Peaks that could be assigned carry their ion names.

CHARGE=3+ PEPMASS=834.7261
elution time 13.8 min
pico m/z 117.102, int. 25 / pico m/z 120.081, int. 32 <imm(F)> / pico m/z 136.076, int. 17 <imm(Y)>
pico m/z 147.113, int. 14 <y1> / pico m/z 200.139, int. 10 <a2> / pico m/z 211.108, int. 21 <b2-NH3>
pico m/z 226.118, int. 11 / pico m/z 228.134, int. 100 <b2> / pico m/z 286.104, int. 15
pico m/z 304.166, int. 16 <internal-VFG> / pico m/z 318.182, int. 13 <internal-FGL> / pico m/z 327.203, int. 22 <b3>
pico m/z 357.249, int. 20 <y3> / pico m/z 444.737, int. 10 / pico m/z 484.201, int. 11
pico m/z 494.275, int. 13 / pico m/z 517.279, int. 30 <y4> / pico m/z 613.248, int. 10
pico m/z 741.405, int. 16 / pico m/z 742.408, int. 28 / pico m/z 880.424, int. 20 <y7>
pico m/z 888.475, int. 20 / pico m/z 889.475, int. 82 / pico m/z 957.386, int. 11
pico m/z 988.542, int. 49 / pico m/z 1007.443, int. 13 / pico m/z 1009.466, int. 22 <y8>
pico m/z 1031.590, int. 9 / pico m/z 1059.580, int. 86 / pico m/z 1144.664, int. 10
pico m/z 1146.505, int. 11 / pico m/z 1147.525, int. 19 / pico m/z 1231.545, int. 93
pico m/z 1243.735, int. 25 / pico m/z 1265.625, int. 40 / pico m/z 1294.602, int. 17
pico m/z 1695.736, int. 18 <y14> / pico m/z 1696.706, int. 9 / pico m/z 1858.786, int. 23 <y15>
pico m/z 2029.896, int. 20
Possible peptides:
* VQVFGLYSGEEFHETFDC(+57.02)PIK 0.99
Modified residues: carbamidomethylation on C18 | Elemental formula: C115H164N26O35S | Theoretical neutral mass: 2501.1573 Da | Intensity explained: 37% | Bond coverage: 9 of 20 | Neutral mass: 2501.156 Da

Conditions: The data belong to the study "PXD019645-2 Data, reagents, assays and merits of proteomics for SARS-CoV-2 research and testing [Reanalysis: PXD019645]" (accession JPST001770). Digestion was done with trypsin. The mass spectrometer used for acquisition was Orbitrap Fusion Lumos.